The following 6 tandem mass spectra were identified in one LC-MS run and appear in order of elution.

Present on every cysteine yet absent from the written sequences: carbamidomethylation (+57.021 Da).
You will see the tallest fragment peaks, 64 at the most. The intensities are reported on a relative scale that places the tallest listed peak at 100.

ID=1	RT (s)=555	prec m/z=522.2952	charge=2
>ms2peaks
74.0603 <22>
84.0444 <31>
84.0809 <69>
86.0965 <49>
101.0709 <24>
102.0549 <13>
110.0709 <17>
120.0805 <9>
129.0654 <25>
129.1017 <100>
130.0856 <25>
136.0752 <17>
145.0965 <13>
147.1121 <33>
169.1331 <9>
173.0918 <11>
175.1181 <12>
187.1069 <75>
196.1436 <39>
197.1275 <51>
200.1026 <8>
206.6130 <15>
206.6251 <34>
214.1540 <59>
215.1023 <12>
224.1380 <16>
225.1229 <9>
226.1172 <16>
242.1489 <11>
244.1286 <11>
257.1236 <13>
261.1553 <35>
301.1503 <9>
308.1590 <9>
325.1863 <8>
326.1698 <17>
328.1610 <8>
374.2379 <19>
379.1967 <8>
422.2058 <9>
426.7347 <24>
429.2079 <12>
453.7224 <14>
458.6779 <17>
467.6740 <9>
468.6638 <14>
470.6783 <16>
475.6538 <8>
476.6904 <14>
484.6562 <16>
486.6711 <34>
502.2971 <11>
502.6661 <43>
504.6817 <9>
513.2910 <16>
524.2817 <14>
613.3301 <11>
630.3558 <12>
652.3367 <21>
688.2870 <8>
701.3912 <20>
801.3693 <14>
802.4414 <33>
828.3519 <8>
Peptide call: QITAQQINK, 99%
Chemical formula: C44H78N14O15
Calculated monoisotopic mass: 1042.5771 Da
Species: Mus musculus
Order not shown by the fragments: Q1-I2
Ions assigned:
immonium T: 74.06
immonium Q-NH3: 84.04
immonium K-NH3: 84.08
immonium L/I: 86.10
a1: 101.07
y1-H2O: 129.10
y1-NH3: 130.09
y1: 147.11
a2: 214.15
b2-H2O: 224.14
b2-NH3: 225.12
b2: 242.15
y2-NH3: 244.13
y2: 261.16
int(TAQ): 301.15
b3-H2O: 325.19
b3-NH3: 326.17
int(AQQ): 328.16
y3: 374.24
int(TAQQ): 429.21
y4: 502.30
precursor-H2O^2+: 513.29
b5-H2O: 524.28
y5-NH3: 613.33
y5: 630.36
b6-H2O: 652.34
y6: 701.39
y7: 802.44

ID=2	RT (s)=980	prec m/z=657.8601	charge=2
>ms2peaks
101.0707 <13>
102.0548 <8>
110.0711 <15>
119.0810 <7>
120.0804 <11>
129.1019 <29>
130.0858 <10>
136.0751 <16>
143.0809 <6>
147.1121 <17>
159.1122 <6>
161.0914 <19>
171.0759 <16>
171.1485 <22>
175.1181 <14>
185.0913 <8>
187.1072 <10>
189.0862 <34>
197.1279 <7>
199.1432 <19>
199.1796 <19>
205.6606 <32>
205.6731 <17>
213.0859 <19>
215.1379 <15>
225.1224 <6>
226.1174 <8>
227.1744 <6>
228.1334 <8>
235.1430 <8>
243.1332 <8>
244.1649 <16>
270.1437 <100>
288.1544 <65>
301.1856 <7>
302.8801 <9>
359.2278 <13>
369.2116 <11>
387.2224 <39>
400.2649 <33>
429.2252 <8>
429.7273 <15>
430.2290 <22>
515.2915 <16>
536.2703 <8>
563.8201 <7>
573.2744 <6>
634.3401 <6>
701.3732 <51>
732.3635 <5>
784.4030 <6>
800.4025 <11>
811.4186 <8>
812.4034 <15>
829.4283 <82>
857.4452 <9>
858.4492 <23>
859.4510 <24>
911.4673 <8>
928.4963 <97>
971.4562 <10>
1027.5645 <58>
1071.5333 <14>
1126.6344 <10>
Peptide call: TSVVVQWDRPK, 99%
Chemical formula: C59H95N17O17
Calculated monoisotopic mass: 1313.7092 Da
Species: Mus musculus
Order not shown by the fragments: T1-S2
Ions assigned:
immonium Q: 101.07
y1-H2O: 129.10
y1-NH3: 130.09
y1: 147.11
int(SV-CO): 159.11
a2: 161.09
b2-H2O: 171.08
int(VV-CO): 171.15
int(SV): 187.11
b2: 189.09
int(VV): 199.14
int(VQ): 228.13
y2: 244.16
b3-H2O: 270.14
b3: 288.15
a4: 359.23
b4-H2O: 369.21
b4: 387.22
y3: 400.26
y4: 515.29
y9^2+: 563.82
y5: 701.37
y6-H2O: 811.42
y6-NH3: 812.40
y6: 829.43
y7-NH3: 911.47
y7: 928.50
y8: 1027.56
y9: 1126.63

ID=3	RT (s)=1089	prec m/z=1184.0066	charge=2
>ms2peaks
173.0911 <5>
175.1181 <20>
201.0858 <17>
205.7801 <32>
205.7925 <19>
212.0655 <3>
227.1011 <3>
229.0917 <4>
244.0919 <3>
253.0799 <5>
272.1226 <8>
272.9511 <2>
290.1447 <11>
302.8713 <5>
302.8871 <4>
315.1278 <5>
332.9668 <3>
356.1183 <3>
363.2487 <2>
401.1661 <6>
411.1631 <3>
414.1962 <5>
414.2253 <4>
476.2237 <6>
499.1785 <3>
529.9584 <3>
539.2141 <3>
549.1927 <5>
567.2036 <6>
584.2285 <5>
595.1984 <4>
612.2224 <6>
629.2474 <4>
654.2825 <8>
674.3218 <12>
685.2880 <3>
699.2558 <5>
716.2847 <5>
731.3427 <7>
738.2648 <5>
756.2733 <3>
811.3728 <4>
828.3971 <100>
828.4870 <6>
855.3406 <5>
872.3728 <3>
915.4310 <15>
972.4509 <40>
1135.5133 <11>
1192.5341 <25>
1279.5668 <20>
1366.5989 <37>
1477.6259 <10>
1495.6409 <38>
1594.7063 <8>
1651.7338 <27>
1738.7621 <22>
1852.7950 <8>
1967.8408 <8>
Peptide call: AEAENNSGVESSGYGSPGPTWDR, 99%
Chemical formula: C98H143N29O40
Calculated monoisotopic mass: 2366.0047 Da
Order not shown by the fragments: A1-E2, P19-T20
Ions assigned:
a2: 173.09
y1: 175.12
b2: 201.09
int(NN): 229.09
int(EN): 244.09
b3: 272.12
y2: 290.14
int(AEN): 315.13
b4: 401.17
y3: 476.22
b6-NH3: 612.22
b6: 629.25
int(PGPTWD): 654.28
y5: 674.32
b7-NH3: 699.26
b7: 716.28
y6: 731.34
b8-NH3: 756.27
y7-NH3: 811.37
y7: 828.40
b9-NH3: 855.34
b9: 872.37
y8: 915.43
y9: 972.45
y10: 1135.51
y11: 1192.53
y12: 1279.57
y13: 1366.60
y14-H2O: 1477.63
y14: 1495.64
y15: 1594.71
y16: 1651.73
y17: 1738.76
y18: 1852.80

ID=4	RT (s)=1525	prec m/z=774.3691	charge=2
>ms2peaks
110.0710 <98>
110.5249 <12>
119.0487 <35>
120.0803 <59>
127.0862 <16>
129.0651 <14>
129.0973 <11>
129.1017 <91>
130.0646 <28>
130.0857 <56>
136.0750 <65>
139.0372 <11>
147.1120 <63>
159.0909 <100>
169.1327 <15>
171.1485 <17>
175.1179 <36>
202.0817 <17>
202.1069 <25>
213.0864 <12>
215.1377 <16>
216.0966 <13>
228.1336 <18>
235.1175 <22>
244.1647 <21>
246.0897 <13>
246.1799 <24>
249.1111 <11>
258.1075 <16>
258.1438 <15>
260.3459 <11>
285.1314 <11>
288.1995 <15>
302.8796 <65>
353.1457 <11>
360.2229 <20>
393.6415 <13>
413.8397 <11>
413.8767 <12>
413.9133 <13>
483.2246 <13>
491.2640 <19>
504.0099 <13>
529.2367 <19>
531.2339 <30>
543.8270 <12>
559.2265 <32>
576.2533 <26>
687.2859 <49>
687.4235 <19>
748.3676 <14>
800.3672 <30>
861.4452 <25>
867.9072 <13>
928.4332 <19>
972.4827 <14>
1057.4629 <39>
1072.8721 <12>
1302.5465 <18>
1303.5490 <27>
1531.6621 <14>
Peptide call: (pyro)-QYFHQLQEMNVK, 99%
Chemical formula: C70H102N18O20S
Calculated monoisotopic mass: 1546.7238 Da
Species: Mus musculus
Order not shown by the fragments: Q1-H4
Ions assigned:
immonium H: 110.07
immonium F: 120.08
y1-H2O: 129.10
y1-NH3: 130.09
immonium Y: 136.08
y1: 147.11
int(MN): 246.09
y2: 246.18
int(QE): 258.11
int(FH): 285.13
y3: 360.22
y4: 491.26
b8^2+: 529.24
a4: 531.23
b4: 559.23
int(YFHQ): 576.25
b5: 687.29
y6: 748.37
b6: 800.37
y7: 861.45
b7: 928.43
y8-NH3: 972.48
b8: 1057.46
b10: 1302.55
b10 13C: 1303.55

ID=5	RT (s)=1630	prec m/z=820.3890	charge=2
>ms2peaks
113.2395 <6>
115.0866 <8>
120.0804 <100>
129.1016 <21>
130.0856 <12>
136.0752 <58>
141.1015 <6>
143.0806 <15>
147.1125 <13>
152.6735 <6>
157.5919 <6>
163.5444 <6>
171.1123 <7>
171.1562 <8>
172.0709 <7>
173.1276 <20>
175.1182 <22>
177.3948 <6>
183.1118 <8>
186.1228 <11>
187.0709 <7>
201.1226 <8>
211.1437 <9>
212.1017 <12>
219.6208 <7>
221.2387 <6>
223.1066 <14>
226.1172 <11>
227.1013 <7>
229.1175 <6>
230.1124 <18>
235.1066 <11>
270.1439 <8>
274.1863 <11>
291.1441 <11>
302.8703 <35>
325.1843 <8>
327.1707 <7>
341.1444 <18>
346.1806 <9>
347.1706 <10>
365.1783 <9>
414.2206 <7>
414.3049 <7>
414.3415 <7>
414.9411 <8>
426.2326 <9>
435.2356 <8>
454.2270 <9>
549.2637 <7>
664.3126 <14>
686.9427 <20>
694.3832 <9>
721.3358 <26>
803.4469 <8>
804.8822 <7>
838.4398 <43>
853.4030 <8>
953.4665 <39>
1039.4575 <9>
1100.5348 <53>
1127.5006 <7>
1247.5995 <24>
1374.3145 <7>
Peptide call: AASYFFDGSSYAVVR, 99%
Chemical formula: C76H106N18O23
Calculated monoisotopic mass: 1638.7678 Da
Species: Mus musculus
Order not shown by the fragments: G8-S9, S10-V13
Ions assigned:
a2: 115.09
immonium F: 120.08
immonium Y: 136.08
b2: 143.08
int(AV): 171.11
y1: 175.12
b3-H2O: 212.10
b3: 230.11
int(YA): 235.11
y2: 274.19
y6: 694.38
y8: 838.44
y9: 953.47
y10: 1100.53
y11: 1247.60

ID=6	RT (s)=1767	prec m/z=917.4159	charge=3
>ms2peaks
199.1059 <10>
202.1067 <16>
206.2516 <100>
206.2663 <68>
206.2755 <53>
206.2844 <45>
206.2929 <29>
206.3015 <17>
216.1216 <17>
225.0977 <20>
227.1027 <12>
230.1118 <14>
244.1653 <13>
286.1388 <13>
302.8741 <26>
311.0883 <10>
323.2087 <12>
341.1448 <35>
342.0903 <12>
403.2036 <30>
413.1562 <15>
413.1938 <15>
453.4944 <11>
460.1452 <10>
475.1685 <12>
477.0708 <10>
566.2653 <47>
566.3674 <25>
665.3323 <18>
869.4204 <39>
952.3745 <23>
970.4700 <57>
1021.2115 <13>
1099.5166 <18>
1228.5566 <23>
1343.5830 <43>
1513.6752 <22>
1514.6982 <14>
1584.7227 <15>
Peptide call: NM(ox)KDEGFNITAGIDEETGFVYGGNR, 90%
Chemical formula: C117H176N32O43S
Calculated monoisotopic mass: 2749.2290 Da
Species: Mus musculus
Order not shown by the fragments: N1-N8, I9-T10, G12-I13, G18-F19, G22-R25
Ions assigned:
y4^2+: 202.11
int(TAG): 230.11
int(GID): 286.14
y4: 403.20
int(DEET): 475.17
y5: 566.27
y6: 665.33
y8: 869.42
b8: 952.37
y9: 970.47
y10: 1099.52
y11: 1228.56
y12: 1343.58
y14: 1513.68
y15: 1584.72

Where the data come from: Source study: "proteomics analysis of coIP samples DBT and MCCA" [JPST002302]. Derived from Mus musculus. Sample conditions: treatment: anti-DBT antibody pull-down. Protease: trypsin. Recorded with HCD fragmentation (instrument: Q Exactive).